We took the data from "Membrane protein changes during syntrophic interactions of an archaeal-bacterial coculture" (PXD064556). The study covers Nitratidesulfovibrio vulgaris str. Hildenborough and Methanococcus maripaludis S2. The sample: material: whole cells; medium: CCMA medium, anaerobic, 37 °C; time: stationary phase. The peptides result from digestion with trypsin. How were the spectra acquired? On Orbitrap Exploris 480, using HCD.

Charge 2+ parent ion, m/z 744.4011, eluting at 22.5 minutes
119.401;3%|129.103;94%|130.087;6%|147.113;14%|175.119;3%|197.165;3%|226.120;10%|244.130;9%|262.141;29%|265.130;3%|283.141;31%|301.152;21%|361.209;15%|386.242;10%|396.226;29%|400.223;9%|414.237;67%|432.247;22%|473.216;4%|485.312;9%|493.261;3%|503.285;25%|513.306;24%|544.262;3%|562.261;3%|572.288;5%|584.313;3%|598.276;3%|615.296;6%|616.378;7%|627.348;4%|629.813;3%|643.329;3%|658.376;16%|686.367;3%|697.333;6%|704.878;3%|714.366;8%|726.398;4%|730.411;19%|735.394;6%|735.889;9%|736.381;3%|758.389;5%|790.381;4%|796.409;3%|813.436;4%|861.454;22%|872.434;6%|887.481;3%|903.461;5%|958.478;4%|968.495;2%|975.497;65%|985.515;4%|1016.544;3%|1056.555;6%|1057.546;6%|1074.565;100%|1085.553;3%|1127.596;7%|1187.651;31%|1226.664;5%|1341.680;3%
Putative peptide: GDKIVNMNIAAVDK (confident)
Elemental formula: C63H110N18O21S; Calculated monoisotopic mass: 1486.7814 Da; Explained intensity: 86%; Cleavages seen: 12 of 13; Protein: Pyruvate:ferredoxin oxidoreductase (poR, Q726T1); Taxon: Nitratidesulfovibrio vulgaris
Ions assigned:
m/z 1074.565: y10+
m/z 129.103: y1-H2O+
m/z 414.237: b4+
m/z 975.497: y9+
m/z 1187.651: y11+
m/z 283.141: b3-H2O+
m/z 262.141: y2+
m/z 396.226: b4-H2O+
m/z 503.285: y5+
m/z 513.306: b5+
m/z 432.247: y4+
m/z 861.454: y8+
m/z 301.152: b3+
m/z 730.411: y7+
m/z 658.376: y12++
m/z 361.209: y3+
m/z 147.113: y1+
m/z 386.242: a4+
m/z 244.130: y2-H2O+
m/z 485.312: a5+
m/z 735.889: precursor-NH3++
m/z 1127.596: b11+
m/z 735.394: precursor-H2O++
m/z 130.087: y1-NH3+
m/z 1057.546: y10-NH3+
m/z 1056.555: b10+
m/z 872.434: b8+
m/z 1226.664: b12+
m/z 758.389: b7+
m/z 958.478: y9-NH3+
m/z 985.515: b9+
m/z 473.216: internal-NMNI
m/z 627.348: b6+
m/z 1341.680: b13+
m/z 493.261: b9++
m/z 968.495: b9-NH3+